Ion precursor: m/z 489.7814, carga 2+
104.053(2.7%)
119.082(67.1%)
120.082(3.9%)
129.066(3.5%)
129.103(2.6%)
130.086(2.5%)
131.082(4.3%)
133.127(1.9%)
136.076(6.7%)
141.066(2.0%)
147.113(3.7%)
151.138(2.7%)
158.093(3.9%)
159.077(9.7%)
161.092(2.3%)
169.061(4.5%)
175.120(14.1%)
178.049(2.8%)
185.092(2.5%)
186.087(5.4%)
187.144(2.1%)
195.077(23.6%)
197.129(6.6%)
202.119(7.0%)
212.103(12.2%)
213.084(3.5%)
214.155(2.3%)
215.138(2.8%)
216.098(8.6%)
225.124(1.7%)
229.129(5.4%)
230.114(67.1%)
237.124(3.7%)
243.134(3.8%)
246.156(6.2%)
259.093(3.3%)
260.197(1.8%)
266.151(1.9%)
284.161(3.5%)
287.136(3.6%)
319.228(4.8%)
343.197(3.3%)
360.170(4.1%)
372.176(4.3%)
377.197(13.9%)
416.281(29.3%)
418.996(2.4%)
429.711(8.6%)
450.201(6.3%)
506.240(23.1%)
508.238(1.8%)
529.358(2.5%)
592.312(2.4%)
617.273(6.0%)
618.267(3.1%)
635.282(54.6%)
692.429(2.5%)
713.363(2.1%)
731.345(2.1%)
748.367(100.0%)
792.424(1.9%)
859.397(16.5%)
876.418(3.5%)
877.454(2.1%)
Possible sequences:
#1 TGGAYIPPAK[Label:2H(4)] (0.85)
Precursor error: -0.1 ppm; Share of listed intensity explained: 13%; Bond coverage: 7 of 9; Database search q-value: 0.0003; From protein: Pre-mRNA-splicing factor CWC22 homolog (CWC22, Q9HCG8); Position in protein: 129-138; Taxon: Homo sapiens; Neutral mass: 977.548 Da; Residues the ladder does not order: T1-G2, P8-A9
Assignments: {"151.138": "y1", "319.228": "y3", "416.281": "y4", "692.429": "y6", "159.077": "b2", "216.098": "b3", "287.136": "b4", "450.201": "b5", "133.127": "y1-18", "141.066": "b2-18", "131.082": "a2", "136.076": "Imm-Y"}

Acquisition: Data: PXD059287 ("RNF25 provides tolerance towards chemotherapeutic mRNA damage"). The sample analysed here came from Homo sapiens. The sample: strain: HAP1; material: cells; dose: 5 µM; time: 4 hours; extract: diGly (ubiquitin remnant) peptide enrichment. Enzymatic digestion was performed using trypsin. Acquisition details: instrument Q Exactive Plus, fragmentation HCD.